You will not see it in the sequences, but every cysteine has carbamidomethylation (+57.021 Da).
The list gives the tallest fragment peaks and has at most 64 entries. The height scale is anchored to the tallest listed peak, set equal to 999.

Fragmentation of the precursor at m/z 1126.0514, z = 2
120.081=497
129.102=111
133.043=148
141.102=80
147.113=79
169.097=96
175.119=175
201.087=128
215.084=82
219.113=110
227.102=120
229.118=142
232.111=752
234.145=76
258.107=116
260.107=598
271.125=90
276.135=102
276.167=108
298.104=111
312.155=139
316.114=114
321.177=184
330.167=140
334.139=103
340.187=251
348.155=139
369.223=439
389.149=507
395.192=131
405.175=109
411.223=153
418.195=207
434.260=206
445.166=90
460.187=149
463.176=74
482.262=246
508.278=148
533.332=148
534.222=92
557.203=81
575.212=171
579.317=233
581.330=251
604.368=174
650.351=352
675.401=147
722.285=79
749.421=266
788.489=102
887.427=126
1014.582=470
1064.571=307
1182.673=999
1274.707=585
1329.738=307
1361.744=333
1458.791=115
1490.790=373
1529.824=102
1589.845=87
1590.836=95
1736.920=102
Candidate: CVEADFAEFPAPELAAVLSSK 99%
Chemical formula: C101H155N23O33S; Intensity explained: 66%; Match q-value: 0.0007
Assignments: 147.11 is y(1) | 234.15 is y(2) | 321.18 is y(3) | 434.26 is y(4) | 533.33 is y(5) | 604.37 is y(6) | 675.40 is y(7) | 788.49 is y(8) | 1014.58 is y(10) | 1182.67 is y(12) | 1329.74 is y(13) | 1458.79 is y(14) | 1529.82 is y(15) | 260.11 is b(2) | 389.15 is b(3) | 460.19 is b(4) | 575.21 is b(5) | 722.29 is b(6) | 129.10 is y(1)-H2O | 557.20 is b(5)-H2O | 133.04 is a(1) | 232.11 is a(2) | 141.10 is int(PA-CO) | 169.10 is int(PA) | 201.09 is int(EA) | 219.11 is int(FA) | 227.10 is int(PE) | 229.12 is int(VE) | 298.10 is int(EAD-H2O) | 316.11 is int(EAD) | 334.14 is int(ADF) | 340.19 is int(PEL) | 348.16 is int(FAE) | 395.19 is int(PAPE) | 405.18 is int(ADFA) | 411.22 is int(APEL) | 482.26 is int(PELAA) | 508.28 is int(PAPEL) | 579.32 is int(PAPELA) | 581.33 is int(PELAAV) | 120.08 is imm. F

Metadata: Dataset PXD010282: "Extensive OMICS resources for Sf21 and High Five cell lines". Species in the dataset: Spodoptera frugiperda and Trichoplusia ni. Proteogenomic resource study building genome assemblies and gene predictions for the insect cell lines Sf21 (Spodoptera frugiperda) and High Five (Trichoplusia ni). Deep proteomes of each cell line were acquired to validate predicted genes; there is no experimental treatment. Recorded for this sample: strain: Sf21; material: cells; extract: tryptic peptides, high pH reversed-phase prefractionated; method: MaxQuant Andromeda peak list, HCD FTMS. The digestion used trypsin. Processing: isotope clusters collapsed and converted to charge 1; other peaks left as measured.